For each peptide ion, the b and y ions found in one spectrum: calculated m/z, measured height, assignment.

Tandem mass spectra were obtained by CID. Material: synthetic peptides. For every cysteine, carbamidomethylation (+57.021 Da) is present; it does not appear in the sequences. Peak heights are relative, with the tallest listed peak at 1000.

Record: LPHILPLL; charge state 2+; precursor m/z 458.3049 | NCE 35
mz = 132.1019, rel_int = 67, label = y1
mz = 211.1441, rel_int = 128, label = b2
mz = 231.1472, rel_int = 1, label = b4^2
mz = 245.1860, rel_int = 59, label = y2
mz = 287.6892, rel_int = 2, label = b5^2
mz = 336.2156, rel_int = 279, label = b6^2
mz = 342.2387, rel_int = 785, label = y3
mz = 348.2030, rel_int = 32, label = b3
mz = 353.2365, rel_int = 6, label = y6^2
mz = 392.7576, rel_int = 924, label = b7^2
mz = 401.7629, rel_int = 5, label = y7^2
mz = 461.2871, rel_int = 9, label = b4
mz = 568.4069, rel_int = 7, label = y5
mz = 574.3712, rel_int = 842, label = b5
mz = 671.4239, rel_int = 163, label = b6
mz = 705.4658, rel_int = 10, label = y6
mz = 784.5080, rel_int = 1000, label = b7
mz = 802.5186, rel_int = 17, label = y7

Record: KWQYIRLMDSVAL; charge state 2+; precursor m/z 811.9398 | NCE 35
mz = 302.2074, rel_int = 10, label = y3
mz = 315.1815, rel_int = 32, label = b2
mz = 389.2395, rel_int = 6, label = y4
mz = 438.2480, rel_int = 4, label = b6^2
mz = 443.2401, rel_int = 15, label = b3
mz = 504.2664, rel_int = 13, label = y5
mz = 509.2917, rel_int = 6, label = y9^2
mz = 560.3102, rel_int = 33, label = b8^2
mz = 590.8234, rel_int = 9, label = y10^2
mz = 606.3035, rel_int = 16, label = b4
mz = 617.8237, rel_int = 231, label = b9^2
mz = 635.3069, rel_int = 12, label = y6
mz = 661.3397, rel_int = 124, label = b10^2
mz = 710.8739, rel_int = 794, label = b11^2
mz = 719.3875, rel_int = 58, label = b5
mz = 746.3925, rel_int = 1000, label = b12^2
mz = 747.8923, rel_int = 70, label = y12^2
mz = 748.3909, rel_int = 70, label = y7
mz = 875.4886, rel_int = 45, label = b6
mz = 904.4921, rel_int = 84, label = y8
mz = 988.5727, rel_int = 44, label = b7
mz = 1017.5761, rel_int = 55, label = y9
mz = 1119.6132, rel_int = 99, label = b8
mz = 1180.6394, rel_int = 104, label = y10
mz = 1234.6401, rel_int = 95, label = b9
mz = 1308.6980, rel_int = 112, label = y11
mz = 1321.6721, rel_int = 13, label = b10
mz = 1420.7406, rel_int = 25, label = b11
mz = 1491.7777, rel_int = 4, label = b12
mz = 1494.7773, rel_int = 112, label = y12

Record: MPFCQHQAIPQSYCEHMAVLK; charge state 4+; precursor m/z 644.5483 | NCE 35
mz = 229.1005, rel_int = 10, label = b2
mz = 260.1969, rel_int = 17, label = y2
mz = 276.4863, rel_int = 5, label = y7^3
mz = 281.1751, rel_int = 1, label = y5^2
mz = 349.7045, rel_int = 13, label = y6^2
mz = 359.2653, rel_int = 14, label = y3
mz = 376.1689, rel_int = 14, label = b3
mz = 384.1843, rel_int = 7, label = y9^3
mz = 401.1622, rel_int = 19, label = b6^2
mz = 413.1950, rel_int = 10, label = y10^3
mz = 414.2258, rel_int = 9, label = y7^2
mz = 430.3024, rel_int = 17, label = y4
mz = 465.1915, rel_int = 75, label = b7^2
mz = 488.2321, rel_int = 243, label = y12^3
mz = 494.2411, rel_int = 19, label = y8^2
mz = 500.7100, rel_int = 158, label = b8^2
mz = 525.9268, rel_int = 8, label = y13^3
mz = 536.1996, rel_int = 16, label = b4
mz = 549.6058, rel_int = 22, label = y14^3
mz = 557.2521, rel_int = 189, label = b9^2
mz = 561.3429, rel_int = 28, label = y5
mz = 575.7728, rel_int = 25, label = y9^2
mz = 592.2920, rel_int = 38, label = y15^3
mz = 605.7784, rel_int = 16, label = b10^2
mz = 619.2888, rel_int = 43, label = y10^2
mz = 637.9783, rel_int = 39, label = y16^3
mz = 664.2582, rel_int = 20, label = b5
mz = 669.8077, rel_int = 12, label = b11^2
mz = 672.2834, rel_int = 7, label = b16^3
mz = 680.6645, rel_int = 9, label = y17^3
mz = 683.3181, rel_int = 16, label = y11^2
mz = 698.4018, rel_int = 23, label = y6
mz = 713.3237, rel_int = 10, label = b12^2
mz = 715.9636, rel_int = 18, label = b17^3
mz = 731.8445, rel_int = 889, label = y12^2
mz = 734.0081, rel_int = 69, label = y18^3
mz = 772.6654, rel_int = 46, label = b19^3
mz = 783.0309, rel_int = 286, label = y19^3
mz = 788.3865, rel_int = 94, label = y13^2
mz = 794.8554, rel_int = 12, label = b13^2
mz = 801.3171, rel_int = 66, label = b6
mz = 815.3818, rel_int = 1000, label = y20^3
mz = 823.9051, rel_int = 98, label = y14^2
mz = 827.4444, rel_int = 29, label = y7
mz = 929.3757, rel_int = 8, label = b7
mz = 939.3920, rel_int = 7, label = b15^2
mz = 956.4639, rel_int = 8, label = y16^2
mz = 987.4750, rel_int = 31, label = y8
mz = 1000.4128, rel_int = 24, label = b8
mz = 1020.4931, rel_int = 8, label = y17^2
mz = 1073.4418, rel_int = 2, label = b17^2
mz = 1100.5084, rel_int = 13, label = y18^2
mz = 1108.9603, rel_int = 6, label = b18^2
mz = 1113.4968, rel_int = 50, label = b9
mz = 1150.5383, rel_int = 13, label = y9
mz = 1158.4945, rel_int = 17, label = b19^2
mz = 1210.5496, rel_int = 1, label = b10
mz = 1237.5704, rel_int = 13, label = y10
mz = 1338.6082, rel_int = 1, label = b11
mz = 1365.6290, rel_int = 2, label = y11
mz = 1462.6818, rel_int = 6, label = y12

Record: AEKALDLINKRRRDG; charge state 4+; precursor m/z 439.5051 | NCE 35
mz = 165.0946, rel_int = 1, label = b3^2
mz = 174.0873, rel_int = 3, label = y3^2
mz = 191.0663, rel_int = 2, label = y2
mz = 201.0870, rel_int = 32, label = b2
mz = 252.1379, rel_int = 2, label = y4^2
mz = 257.1552, rel_int = 1, label = b5^2
mz = 263.1597, rel_int = 2, label = y6^3
mz = 301.1740, rel_int = 2, label = y7^3
mz = 314.6687, rel_int = 4, label = b6^2
mz = 329.1819, rel_int = 5, label = b3
mz = 330.1884, rel_int = 4, label = y5^2
mz = 338.8687, rel_int = 7, label = y8^3
mz = 347.1674, rel_int = 4, label = y3
mz = 366.2169, rel_int = 4, label = b10^3
mz = 371.2107, rel_int = 83, label = b7^2
mz = 376.5634, rel_int = 1000, label = y9^3
mz = 394.2359, rel_int = 6, label = y6^2
mz = 400.2191, rel_int = 19, label = b4
mz = 414.9057, rel_int = 25, label = y10^3
mz = 427.7527, rel_int = 7, label = b8^2
mz = 451.2574, rel_int = 35, label = y7^2
mz = 452.6004, rel_int = 40, label = y11^3
mz = 470.2843, rel_int = 39, label = b12^3
mz = 476.2794, rel_int = 243, label = y12^3
mz = 503.2685, rel_int = 4, label = y4
mz = 507.7994, rel_int = 57, label = y8^2
mz = 513.3031, rel_int = 214, label = b5
mz = 518.9777, rel_int = 501, label = y13^3
mz = 522.3180, rel_int = 8, label = b13^3
mz = 548.8217, rel_int = 2, label = b10^2
mz = 560.6603, rel_int = 2, label = b14^3
mz = 561.9919, rel_int = 55, label = y14^3
mz = 564.3414, rel_int = 29, label = y9^2
mz = 621.8549, rel_int = 19, label = y10^2
mz = 628.3301, rel_int = 150, label = b6
mz = 659.3696, rel_int = 1, label = y5
mz = 678.3969, rel_int = 27, label = y11^2
mz = 704.9228, rel_int = 27, label = b12^2
mz = 713.9155, rel_int = 50, label = y12^2
mz = 741.4141, rel_int = 7, label = b7
mz = 782.9733, rel_int = 1, label = b13^2
mz = 787.4645, rel_int = 1, label = y6
mz = 854.4982, rel_int = 1, label = b8
mz = 968.5411, rel_int = 1, label = b9

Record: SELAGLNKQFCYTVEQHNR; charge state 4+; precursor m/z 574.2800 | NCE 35
mz = 175.1190, rel_int = 8, label = y1
mz = 185.4313, rel_int = 6, label = y4^3
mz = 217.0819, rel_int = 283, label = b2
mz = 228.4455, rel_int = 17, label = y5^3
mz = 261.4683, rel_int = 7, label = y6^3
mz = 277.6433, rel_int = 13, label = y4^2
mz = 289.1619, rel_int = 14, label = y2
mz = 295.1509, rel_int = 1, label = y7^3
mz = 330.1660, rel_int = 189, label = b3
mz = 342.1646, rel_int = 22, label = y5^2
mz = 349.5053, rel_int = 9, label = y8^3
mz = 401.2031, rel_int = 123, label = b4
mz = 426.2208, rel_int = 29, label = y3
mz = 442.2227, rel_int = 20, label = y7^2
mz = 451.8717, rel_int = 54, label = y10^3
mz = 458.2245, rel_int = 37, label = b5
mz = 471.2562, rel_int = 59, label = b9^2
mz = 494.5579, rel_int = 45, label = y11^3
mz = 523.7543, rel_int = 101, label = y8^2
mz = 537.2562, rel_int = 65, label = y12^3
mz = 554.2794, rel_int = 39, label = y4
mz = 603.7697, rel_int = 161, label = y9^2
mz = 624.8057, rel_int = 36, label = b11^2
mz = 631.9724, rel_int = 1000, label = y15^3
mz = 677.3038, rel_int = 160, label = y10^2
mz = 683.3220, rel_int = 57, label = y5
mz = 685.3515, rel_int = 24, label = b7
mz = 706.3373, rel_int = 23, label = b12^2
mz = 707.3337, rel_int = 23, label = b18^3
mz = 736.3602, rel_int = 35, label = y18^3
mz = 741.3331, rel_int = 67, label = y11^2
mz = 782.3904, rel_int = 33, label = y6
mz = 805.3806, rel_int = 5, label = y12^2
mz = 806.3954, rel_int = 4, label = b14^2
mz = 813.4465, rel_int = 24, label = b8
mz = 862.4021, rel_int = 11, label = y13^2
mz = 870.9167, rel_int = 8, label = b15^2
mz = 883.4380, rel_int = 4, label = y7
mz = 918.9442, rel_int = 1, label = y14^2
mz = 941.5051, rel_int = 21, label = b9
mz = 1003.4755, rel_int = 1, label = b17^2
mz = 1046.5013, rel_int = 2, label = y8
mz = 1206.5320, rel_int = 2, label = y9
mz = 1248.6041, rel_int = 1, label = b11

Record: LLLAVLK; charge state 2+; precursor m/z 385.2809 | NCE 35
mz = 147.1128, rel_int = 7, label = y1
mz = 215.6548, rel_int = 1, label = y4^2
mz = 227.1754, rel_int = 356, label = b2
mz = 260.1969, rel_int = 9, label = y2
mz = 272.1969, rel_int = 4, label = y5^2
mz = 328.7389, rel_int = 2, label = y6^2
mz = 340.2595, rel_int = 31, label = b3
mz = 359.2653, rel_int = 16, label = y3
mz = 411.2966, rel_int = 8, label = b4
mz = 430.3024, rel_int = 81, label = y4
mz = 510.3650, rel_int = 9, label = b5
mz = 543.3865, rel_int = 1000, label = y5
mz = 623.4490, rel_int = 15, label = b6
mz = 656.4705, rel_int = 70, label = y6

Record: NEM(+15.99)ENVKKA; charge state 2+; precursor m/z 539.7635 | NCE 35
mz = 218.1499, rel_int = 541, label = y2
mz = 223.1603, rel_int = 97, label = y4^2
mz = 244.0928, rel_int = 30, label = b2
mz = 280.1818, rel_int = 159, label = y5^2
mz = 344.7030, rel_int = 83, label = y6^2
mz = 346.2449, rel_int = 222, label = y3
mz = 391.1282, rel_int = 91, label = b3
mz = 418.2207, rel_int = 647, label = y7^2
mz = 482.7420, rel_int = 1000, label = y8^2
mz = 520.1708, rel_int = 89, label = b4
mz = 634.2137, rel_int = 234, label = b5
mz = 688.3988, rel_int = 92, label = y6
mz = 733.2821, rel_int = 636, label = b6
mz = 835.4342, rel_int = 215, label = y7
mz = 861.3771, rel_int = 155, label = b7
mz = 989.4720, rel_int = 56, label = b8

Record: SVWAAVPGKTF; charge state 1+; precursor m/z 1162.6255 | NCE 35
mz = 373.1870, rel_int = 5, label = b3
mz = 395.2289, rel_int = 26, label = y3
mz = 444.2242, rel_int = 25, label = b4
mz = 452.2504, rel_int = 24, label = y4
mz = 515.2612, rel_int = 105, label = b5
mz = 549.3031, rel_int = 1000, label = y5
mz = 614.3297, rel_int = 141, label = b6
mz = 648.3715, rel_int = 98, label = y6
mz = 711.3824, rel_int = 14, label = b7
mz = 719.4086, rel_int = 57, label = y7
mz = 768.4039, rel_int = 11, label = b8
mz = 790.4457, rel_int = 32, label = y8
mz = 896.4988, rel_int = 15, label = b9
mz = 976.5251, rel_int = 79, label = y9
mz = 997.5466, rel_int = 438, label = b10
mz = 1075.5935, rel_int = 5, label = y10